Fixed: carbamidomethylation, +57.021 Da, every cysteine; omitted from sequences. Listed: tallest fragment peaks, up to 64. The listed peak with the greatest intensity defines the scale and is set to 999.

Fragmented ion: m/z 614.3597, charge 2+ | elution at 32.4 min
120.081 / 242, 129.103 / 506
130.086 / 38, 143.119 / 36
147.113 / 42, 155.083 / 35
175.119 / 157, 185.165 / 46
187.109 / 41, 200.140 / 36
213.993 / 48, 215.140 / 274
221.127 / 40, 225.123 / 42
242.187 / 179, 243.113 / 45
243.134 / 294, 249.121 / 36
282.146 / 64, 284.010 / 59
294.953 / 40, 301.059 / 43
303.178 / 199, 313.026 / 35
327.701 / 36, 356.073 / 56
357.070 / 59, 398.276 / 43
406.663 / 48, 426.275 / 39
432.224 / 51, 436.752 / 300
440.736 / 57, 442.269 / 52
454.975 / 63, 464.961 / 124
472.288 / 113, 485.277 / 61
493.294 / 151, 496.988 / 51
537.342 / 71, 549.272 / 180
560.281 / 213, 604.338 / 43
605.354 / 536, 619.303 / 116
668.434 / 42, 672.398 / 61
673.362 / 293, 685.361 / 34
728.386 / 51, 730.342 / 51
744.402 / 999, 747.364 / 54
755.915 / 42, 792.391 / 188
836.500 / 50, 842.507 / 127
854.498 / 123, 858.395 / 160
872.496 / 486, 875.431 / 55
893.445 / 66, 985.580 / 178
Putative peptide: (+43.01)-RRKAIQEQR, 99%
Elemental formula: C49H90N22O15
Mass error: +7.5 ppm
Share of listed intensity explained: 42%
Stretches of unproven order: R1-R2
Matched peaks:
120.081 / 242 "n/a", 129.103 / 506 "n/a"
130.086 / 38 "n/a", 143.119 / 36 "n/a"
147.113 / 42 "n/a", 155.083 / 35 "n/a"
175.119 / 157 "y1", 185.165 / 46 "n/a"
187.109 / 41 "n/a", 200.140 / 36 "int(KA)"
213.993 / 48 "n/a", 215.140 / 274 "n/a"
221.127 / 40 "n/a", 225.123 / 42 "n/a"
242.187 / 179 "n/a", 243.113 / 45 "n/a"
243.134 / 294 "n/a", 249.121 / 36 "n/a"
282.146 / 64 "n/a", 284.010 / 59 "n/a"
294.953 / 40 "n/a", 301.059 / 43 "n/a"
303.178 / 199 "y2", 313.026 / 35 "n/a"
327.701 / 36 "n/a", 356.073 / 56 "n/a"
357.070 / 59 "n/a", 398.276 / 43 "n/a"
406.663 / 48 "n/a", 426.275 / 39 "n/a"
432.224 / 51 "y3", 436.752 / 300 "y7²⁺"
440.736 / 57 "n/a", 442.269 / 52 "n/a"
454.975 / 63 "n/a", 464.961 / 124 "n/a"
472.288 / 113 "n/a", 485.277 / 61 "n/a"
493.294 / 151 "n/a", 496.988 / 51 "n/a"
537.342 / 71 "b4-H2O", 549.272 / 180 "n/a"
560.281 / 213 "y4", 604.338 / 43 "n/a"
605.354 / 536 "parent-H2O²⁺", 619.303 / 116 "n/a"
668.434 / 42 "b5", 672.398 / 61 "n/a"
673.362 / 293 "y5", 685.361 / 34 "n/a"
728.386 / 51 "n/a", 730.342 / 51 "n/a"
744.402 / 999 "y6", 747.364 / 54 "n/a"
755.915 / 42 "n/a", 792.391 / 188 "n/a"
836.500 / 50 "n/a", 842.507 / 127 "n/a"
854.498 / 123 "n/a", 858.395 / 160 "n/a"
872.496 / 486 "y7", 875.431 / 55 "n/a"
893.445 / 66 "n/a", 985.580 / 178 "n/a"

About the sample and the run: Source species: Homo sapiens. Fragmentation = HCD.